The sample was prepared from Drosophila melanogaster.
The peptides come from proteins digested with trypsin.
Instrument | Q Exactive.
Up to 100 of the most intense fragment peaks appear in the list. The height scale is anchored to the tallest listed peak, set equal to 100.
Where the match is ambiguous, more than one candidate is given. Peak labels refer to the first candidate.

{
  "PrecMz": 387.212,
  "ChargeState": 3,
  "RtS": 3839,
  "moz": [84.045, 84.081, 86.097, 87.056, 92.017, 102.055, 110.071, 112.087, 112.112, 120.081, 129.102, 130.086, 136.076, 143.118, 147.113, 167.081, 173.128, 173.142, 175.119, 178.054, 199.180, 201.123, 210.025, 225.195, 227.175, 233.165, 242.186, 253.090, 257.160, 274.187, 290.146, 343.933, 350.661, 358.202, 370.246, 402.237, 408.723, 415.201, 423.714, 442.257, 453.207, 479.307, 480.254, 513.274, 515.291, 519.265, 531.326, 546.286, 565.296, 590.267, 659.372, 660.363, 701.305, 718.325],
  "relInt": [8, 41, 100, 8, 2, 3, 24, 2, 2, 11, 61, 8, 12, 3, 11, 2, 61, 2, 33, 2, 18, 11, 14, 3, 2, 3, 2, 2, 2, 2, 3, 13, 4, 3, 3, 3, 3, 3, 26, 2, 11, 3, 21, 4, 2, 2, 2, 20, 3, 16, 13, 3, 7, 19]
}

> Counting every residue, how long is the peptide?
9 residues long.

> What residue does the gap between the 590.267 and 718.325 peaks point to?
Gap: 128.058 | Match: glutamine (Q) | Residue mass: 128.059

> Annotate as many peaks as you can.
y1+ +R 175.119, y2+ +D 290.146, y3+ +Y 453.207, y4+ +H 590.267, y5+ +Q 718.325, y6++ +K 423.714, y7++ +I 480.254, y8+++ +L 358.202, b2+ +SL 201.123, y5-NH3+ 701.305, y5-H2O++ 350.661, y6-NH3++ 415.201, a2+ 173.128, int LI-CO 199.180, int LI 227.175, int IK 242.186, int KQ 257.160, int IKQ 370.246, imm(Q-NH3) 84.045, imm(K-NH3) 84.081, imm(L/I) 86.097, imm(H) 110.071, imm(R-NH3) 112.087, imm(Y) 136.076

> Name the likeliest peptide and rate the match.
SLIKQHYDR (99%)